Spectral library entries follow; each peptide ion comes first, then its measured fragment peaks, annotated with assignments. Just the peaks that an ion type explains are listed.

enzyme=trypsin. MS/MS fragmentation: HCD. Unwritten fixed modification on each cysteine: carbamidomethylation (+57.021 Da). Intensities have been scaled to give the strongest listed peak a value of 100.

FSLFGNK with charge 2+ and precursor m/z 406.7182
    peak(665.363, 17) y6
    peak(578.329, 12) y5
    peak(465.245, 15) y4
    peak(318.177, 9) y3
    peak(261.158, 7) y2
    peak(235.109, 9) b2
    peak(207.112, 18) a2
    peak(147.113, 13) y1
    peak(130.087, 10) y1-NH3
    peak(129.102, 20) y1-H2O
    peak(120.081, 100) immonium F
Conf.: very strong, 99%

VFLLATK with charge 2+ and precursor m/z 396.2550
    peak(692.430, 20) y6
    peak(545.363, 30) y5
    peak(527.353, 5) y5-H2O
    peak(432.282, 11) y4
    peak(374.242, 3) int(FLL)
    peak(319.197, 12) y3
    peak(286.174, 3) int(LAT)
    peak(248.159, 8) y2
    peak(247.144, 11) b2
    peak(230.150, 4) y2-H2O
    peak(219.149, 36) a2
    peak(147.113, 23) y1
    peak(130.086, 11) y1-NH3
    peak(129.102, 20) y1-H2O
    peak(120.081, 100) immonium F
Conf.: very strong, 99%

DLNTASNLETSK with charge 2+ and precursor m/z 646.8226
    peak(1064.511, 21) y10
    peak(1059.486, 56) b10
    peak(1047.487, 18) y10-NH3
    peak(1046.503, 23) y10-H2O
    peak(950.470, 26) y9
    peak(849.429, 39) y8
    peak(778.393, 40) y7
    peak(523.757, 9) y10-H2O++
    peak(464.234, 10) y4
    peak(446.227, 8) y4-H2O
    peak(426.194, 12) b4-H2O
    peak(343.161, 15) b3
    peak(335.192, 16) y3
    peak(229.118, 32) b2
    peak(201.123, 100) a2
    peak(147.112, 47) y1
    peak(130.086, 12) y1-NH3
    peak(129.102, 34) y1-H2O
Conf.: very strong, 99%

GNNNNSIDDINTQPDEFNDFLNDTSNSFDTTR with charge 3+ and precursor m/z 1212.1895
    peak(1632.702, 16) y14
    peak(1517.673, 29) y13
    peak(1400.603, 12) b13
    peak(1383.575, 18) b13-NH3
    peak(1372.615, 12) a13
    peak(1370.621, 49) y12
    peak(1257.532, 100) y11
    peak(1240.502, 21) y11-NH3
    peak(1239.514, 13) y11-H2O
    peak(1173.000, 12) y20-H2O++
    peak(1143.487, 53) y10
    peak(1126.464, 11) y10-NH3
    peak(1117.985, 46) y19++
    peak(1109.469, 33) y19-NH3++
    peak(1108.965, 11) y19-H2O++
    peak(1058.460, 12) b10 13C
    peak(1057.451, 11) b10
    peak(1040.418, 15) b10-NH3
    peak(1028.461, 59) y9
    peak(927.418, 53) y8
    peak(840.382, 26) y7
    peak(726.349, 29) y6
    peak(718.267, 44) int(PDEFND)
    peak(639.308, 24) y5
    peak(492.241, 30) y4
    peak(377.215, 38) y3
    peak(377.146, 17) int(FND)
    peak(343.160, 19) int(DIN)
    peak(342.129, 35) int(PDE)
    peak(276.168, 15) y2
    peak(175.119, 23) y1
    peak(120.081, 11) immonium F
    peak(101.072, 13) immonium Q
Conf.: very strong, 99%

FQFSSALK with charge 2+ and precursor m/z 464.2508
    peak(780.429, 5) y7
    peak(763.401, 17) y7-NH3
    peak(652.367, 37) y6
    peak(650.296, 3) b6-H2O
    peak(505.299, 10) y5
    peak(418.266, 4) y4
    peak(393.179, 3) int(FSSA)
    peak(381.713, 5) y7-H2O++
    peak(359.193, 3) int(SSAL)
    peak(331.235, 3) y3
    peak(276.135, 14) b2
    peak(260.197, 8) y2
    peak(259.108, 9) b2-NH3
    peak(248.139, 2) a2
    peak(201.124, 4) y4-NH3++
    peak(147.113, 16) y1
    peak(130.086, 8) y1-NH3
    peak(129.103, 13) y1-H2O
    peak(120.081, 100) immonium F
    peak(101.072, 8) immonium Q
Conf.: very strong, 99%